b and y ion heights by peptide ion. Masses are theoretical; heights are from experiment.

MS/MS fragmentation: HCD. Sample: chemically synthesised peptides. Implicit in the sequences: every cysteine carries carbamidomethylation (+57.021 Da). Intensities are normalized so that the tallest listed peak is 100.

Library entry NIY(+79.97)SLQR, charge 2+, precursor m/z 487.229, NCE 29
(175.119, 11%)[y1] (228.134, 9%)[b2] (303.178, 10%)[y2]
(416.262, 6%)[y3] (430.207, 16%)[y6 2+] (471.164, 2%)[b3]
(503.294, 27%)[y4] (746.323, 100%)[y5] (859.407, 4%)[y6]

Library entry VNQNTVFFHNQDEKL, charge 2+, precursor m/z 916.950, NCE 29
(214.119, 33%)[b2] (260.197, 45%)[y2] (342.177, 31%)[b3]
(389.239, 33%)[y3] (456.220, 12%)[b4] (504.266, 16%)[y4]
(544.270, 2%)[b9 2+] (557.268, 25%)[b5] (589.285, 4%)[y9 2+]
(632.325, 12%)[y5] (656.336, 10%)[b6] (722.834, 2%)[b12 2+]
(746.368, 52%)[y6] (803.405, 6%)[b7] (810.394, 24%)[y13 2+]
(851.403, 11%)[b14 2+] (867.416, 31%)[y14 2+] (883.427, 63%)[y7]
(950.473, 3%)[b8] (1030.495, 56%)[y8] (1087.532, 10%)[b9]
(1177.564, 100%)[y9] (1201.575, 6%)[b10] (1276.632, 47%)[y10]
(1329.633, 8%)[b11] (1377.680, 36%)[y11] (1444.660, 26%)[b12]
(1491.723, 30%)[y12] (1573.703, 16%)[b13] (1619.781, 6%)[y13]

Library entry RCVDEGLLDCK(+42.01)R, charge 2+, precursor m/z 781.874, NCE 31
(175.119, 31%)[y1] (505.255, 100%)[y3] (531.234, 76%)[b4]
(660.277, 23%)[b5] (830.383, 10%)[b7] (903.472, 32%)[y7]
(943.467, 19%)[b8] (1032.514, 71%)[y8] (1058.494, 84%)[b9]
(1406.640, 9%)[y11]